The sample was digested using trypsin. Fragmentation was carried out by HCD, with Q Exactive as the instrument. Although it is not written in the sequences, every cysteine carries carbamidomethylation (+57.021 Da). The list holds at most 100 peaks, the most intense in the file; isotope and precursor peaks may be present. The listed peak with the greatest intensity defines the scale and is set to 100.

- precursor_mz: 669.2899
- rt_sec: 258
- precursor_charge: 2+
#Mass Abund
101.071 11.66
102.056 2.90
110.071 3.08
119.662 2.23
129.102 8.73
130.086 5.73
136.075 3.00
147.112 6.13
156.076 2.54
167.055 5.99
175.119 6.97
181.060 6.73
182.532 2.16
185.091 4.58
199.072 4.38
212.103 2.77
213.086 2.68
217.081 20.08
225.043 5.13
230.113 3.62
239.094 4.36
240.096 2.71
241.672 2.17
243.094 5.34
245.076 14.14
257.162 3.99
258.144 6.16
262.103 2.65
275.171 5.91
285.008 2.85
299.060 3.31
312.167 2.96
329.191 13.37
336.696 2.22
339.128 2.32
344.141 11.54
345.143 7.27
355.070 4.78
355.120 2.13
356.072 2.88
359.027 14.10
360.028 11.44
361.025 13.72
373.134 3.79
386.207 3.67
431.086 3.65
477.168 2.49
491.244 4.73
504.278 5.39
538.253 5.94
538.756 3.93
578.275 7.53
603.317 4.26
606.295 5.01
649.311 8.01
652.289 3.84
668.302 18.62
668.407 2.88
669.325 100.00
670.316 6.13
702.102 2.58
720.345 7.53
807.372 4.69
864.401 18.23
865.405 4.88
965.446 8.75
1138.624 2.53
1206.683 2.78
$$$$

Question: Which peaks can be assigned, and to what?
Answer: 217.08: a2; 864.40: y9; 245.08: b2; 101.07: imm Q; 965.45: y10; 129.10: y1-H2O; 649.31: y6; 578.28: y5; 720.35: y7; 258.14: y2-NH3; 147.11: y1; 538.25: y11-H2O(2+); 275.17: y2; 130.09: y1-NH3; 865.41: y9 13C; 491.24: y4; 807.37: y8; 257.16: y2-H2O; 538.76: y11-H2O(2+) 13C; 373.13: b3; 386.21: y3-H2O; 230.11: internal SAA; 102.06: imm E; 212.10: internal SAA-H2O; 355.12: b3-H2O

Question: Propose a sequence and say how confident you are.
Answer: DEQTGSAASSEQK (confidence 99%)